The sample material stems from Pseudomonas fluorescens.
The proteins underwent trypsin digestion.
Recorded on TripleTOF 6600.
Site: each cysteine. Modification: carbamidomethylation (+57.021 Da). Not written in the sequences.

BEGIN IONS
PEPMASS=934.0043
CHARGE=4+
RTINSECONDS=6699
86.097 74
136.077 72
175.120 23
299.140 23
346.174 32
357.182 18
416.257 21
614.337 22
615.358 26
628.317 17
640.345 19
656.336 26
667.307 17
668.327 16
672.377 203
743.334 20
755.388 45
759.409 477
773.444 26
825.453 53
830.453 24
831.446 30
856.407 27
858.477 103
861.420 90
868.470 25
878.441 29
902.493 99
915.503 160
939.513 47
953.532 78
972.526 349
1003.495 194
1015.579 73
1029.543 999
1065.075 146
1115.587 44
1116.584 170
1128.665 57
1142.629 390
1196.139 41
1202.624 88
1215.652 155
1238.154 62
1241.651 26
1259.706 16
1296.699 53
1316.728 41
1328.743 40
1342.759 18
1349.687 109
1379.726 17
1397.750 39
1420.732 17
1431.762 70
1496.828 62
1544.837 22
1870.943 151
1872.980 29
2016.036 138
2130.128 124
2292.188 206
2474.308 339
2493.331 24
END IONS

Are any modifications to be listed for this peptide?
Negative.

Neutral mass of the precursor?
The calculation (m/z − 1.00728) × 4 returns 3731.988 Da.

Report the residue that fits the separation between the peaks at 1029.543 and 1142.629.
Gap of 113.086 observed, consistent with residue mass 113.084 for leucine or isoleucine (L/I).

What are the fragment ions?
175.120 = y1 | 416.257 = y4 | 615.358 = y6 | 672.377 = y7 | 759.409 = y8 | 858.477 = y9 | 915.503 = y10 | 972.526 = y11 | 1029.543 = y12 | 1142.629 = y13 | 1342.759 = y15 | 614.337 = b5 | 953.532 = b8 | 1296.699 = b11 | 1397.750 = b12 | 1496.828 = b13 | 2016.036 = b17 | 1065.075 = b18(2+) | 2292.188 = b19 | 1196.139 = b20(2+) | 831.446 = b21(3+) | 640.345 = b11-17(2+) | 1379.726 = b12-18 | 868.470 = b15-18(2+) | 2474.308 = b21-18 | 1238.154 = b21-17(2+) | 86.097 = L/I immonium | 136.077 = Y immonium

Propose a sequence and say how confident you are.
1) MVVRQPLELTETVEKFDIYVTVIGGGVSGQAGAIR (99%)